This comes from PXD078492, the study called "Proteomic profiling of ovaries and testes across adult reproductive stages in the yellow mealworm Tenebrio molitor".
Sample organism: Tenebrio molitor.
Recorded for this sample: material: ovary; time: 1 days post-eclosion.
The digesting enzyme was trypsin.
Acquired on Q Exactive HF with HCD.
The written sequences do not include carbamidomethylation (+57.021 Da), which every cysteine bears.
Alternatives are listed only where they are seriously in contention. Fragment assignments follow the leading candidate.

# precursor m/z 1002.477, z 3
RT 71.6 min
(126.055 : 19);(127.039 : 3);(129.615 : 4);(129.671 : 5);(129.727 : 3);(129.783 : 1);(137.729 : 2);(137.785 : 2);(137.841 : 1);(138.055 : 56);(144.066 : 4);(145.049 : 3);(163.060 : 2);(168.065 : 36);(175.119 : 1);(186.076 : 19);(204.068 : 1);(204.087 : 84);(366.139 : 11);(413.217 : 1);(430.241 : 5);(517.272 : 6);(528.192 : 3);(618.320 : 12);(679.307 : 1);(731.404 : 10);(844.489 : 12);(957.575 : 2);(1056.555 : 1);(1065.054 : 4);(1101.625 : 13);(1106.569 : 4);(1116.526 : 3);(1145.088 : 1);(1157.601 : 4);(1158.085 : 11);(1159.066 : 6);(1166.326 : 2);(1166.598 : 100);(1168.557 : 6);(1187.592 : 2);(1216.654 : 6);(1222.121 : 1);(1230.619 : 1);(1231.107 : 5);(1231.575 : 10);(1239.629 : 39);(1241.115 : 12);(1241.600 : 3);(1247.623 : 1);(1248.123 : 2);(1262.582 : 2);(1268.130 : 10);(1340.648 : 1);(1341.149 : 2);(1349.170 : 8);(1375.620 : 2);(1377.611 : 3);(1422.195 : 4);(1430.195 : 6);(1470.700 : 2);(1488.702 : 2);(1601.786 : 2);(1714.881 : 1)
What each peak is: 175.119 [y1 +R], 430.241 [y4 +PTG], 517.272 [y5 +S], 618.320 [y6 +T], 731.404 [y7 +I], 844.489 [y8 +L], 957.575 [y9 +I], 1101.625 [y11 +GS], 1216.654 [y12 +D], 413.217 [y4-NH3], 138.055 [HexNAc fragment oxonium], 144.066 [HexNAc fragment oxonium], 168.065 [HexNAc-2H2O oxonium], 186.076 [HexNAc-H2O oxonium], 204.087 [HexNAc oxonium], 366.139 [HexHexNAc oxonium], 528.192 [Hex2HexNAc oxonium], 1065.054 [Y0^2], 1166.598 [Y1^2], 1239.629 [Y1+Fuc^2], 1268.130 [Y2^2], 1341.149 [Y2+Fuc^2]
Leading candidate: NRN[Glycan:HexNAc2Hex2Fuc1]ISVNDDGSILITSPTGR
Certainty: very likely, 90%
Molecular formula: C121H205N31O57
Calculated monoisotopic mass: 3004.4096 Da
Intensity explained: 74%
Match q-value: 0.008